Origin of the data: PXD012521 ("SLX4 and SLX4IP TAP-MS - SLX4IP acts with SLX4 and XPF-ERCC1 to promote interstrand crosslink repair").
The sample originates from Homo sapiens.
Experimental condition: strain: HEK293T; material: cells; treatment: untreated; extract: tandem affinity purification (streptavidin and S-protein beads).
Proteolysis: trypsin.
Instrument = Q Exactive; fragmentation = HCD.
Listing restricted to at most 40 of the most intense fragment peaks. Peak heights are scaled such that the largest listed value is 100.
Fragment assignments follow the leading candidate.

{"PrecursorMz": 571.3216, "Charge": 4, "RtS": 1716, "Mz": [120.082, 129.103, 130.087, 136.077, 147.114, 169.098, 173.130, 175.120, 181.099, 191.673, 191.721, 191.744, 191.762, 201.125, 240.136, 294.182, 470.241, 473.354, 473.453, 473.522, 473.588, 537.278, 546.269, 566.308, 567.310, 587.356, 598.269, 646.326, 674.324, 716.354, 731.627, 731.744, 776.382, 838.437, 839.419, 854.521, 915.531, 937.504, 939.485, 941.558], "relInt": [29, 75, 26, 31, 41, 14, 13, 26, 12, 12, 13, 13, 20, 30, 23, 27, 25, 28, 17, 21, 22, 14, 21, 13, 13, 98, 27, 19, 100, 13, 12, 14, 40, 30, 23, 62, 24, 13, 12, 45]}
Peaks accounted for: 129.10 y1-H2O | 130.09 y1-NH3 | 147.11 y1 | 294.18 y5++ | 546.27 b6 | 587.36 y5 | 674.32 b7 | 854.52 y8 | 941.56 y9
Top candidate: SRGGTSQVGSPTLLSPAVPSKQK [90%]
Modifications: none | Molecular formula: C97H168N30O33 | Calculated mass: 2281.2390 Da | Intensity explained: 45% | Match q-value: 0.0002 | Protein: Structure-specific endonuclease subunit SLX4 (SLX4, Q8IY92) | Location: 1061-1083